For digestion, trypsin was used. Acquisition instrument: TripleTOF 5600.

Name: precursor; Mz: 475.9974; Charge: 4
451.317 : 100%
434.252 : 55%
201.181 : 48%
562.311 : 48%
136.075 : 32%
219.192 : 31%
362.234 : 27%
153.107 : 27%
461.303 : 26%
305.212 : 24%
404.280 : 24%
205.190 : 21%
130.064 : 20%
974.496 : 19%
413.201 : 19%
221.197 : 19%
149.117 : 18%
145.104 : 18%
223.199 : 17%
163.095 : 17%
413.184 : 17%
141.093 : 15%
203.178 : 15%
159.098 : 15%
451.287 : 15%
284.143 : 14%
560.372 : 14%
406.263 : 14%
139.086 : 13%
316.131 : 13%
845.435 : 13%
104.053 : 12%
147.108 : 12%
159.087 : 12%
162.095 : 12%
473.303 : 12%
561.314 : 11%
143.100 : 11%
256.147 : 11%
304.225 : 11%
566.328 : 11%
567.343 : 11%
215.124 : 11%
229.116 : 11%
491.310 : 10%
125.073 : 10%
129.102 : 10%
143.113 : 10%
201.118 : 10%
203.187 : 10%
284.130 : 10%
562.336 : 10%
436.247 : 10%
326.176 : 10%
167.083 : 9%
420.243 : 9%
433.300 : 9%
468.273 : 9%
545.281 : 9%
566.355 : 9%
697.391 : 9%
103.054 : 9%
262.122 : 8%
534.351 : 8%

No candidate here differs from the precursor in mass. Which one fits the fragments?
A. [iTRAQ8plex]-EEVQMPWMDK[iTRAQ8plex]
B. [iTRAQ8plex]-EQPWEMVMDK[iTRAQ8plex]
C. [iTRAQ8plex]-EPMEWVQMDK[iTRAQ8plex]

Answer: B
Matches among the b and y ions: 4 for A, 7 for B and 4 for C.

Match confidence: 0.99
Peak assignments: 104.053 imm. M, 305.212 whole tag, 406.263 a1+, 413.184 internal PWE, 434.252 b1+, 451.317 y1+, 545.281 b2-NH3+, 562.311 b2+, 566.355 y2+, 697.391 y3+, 845.435 b4+, 974.496 b5+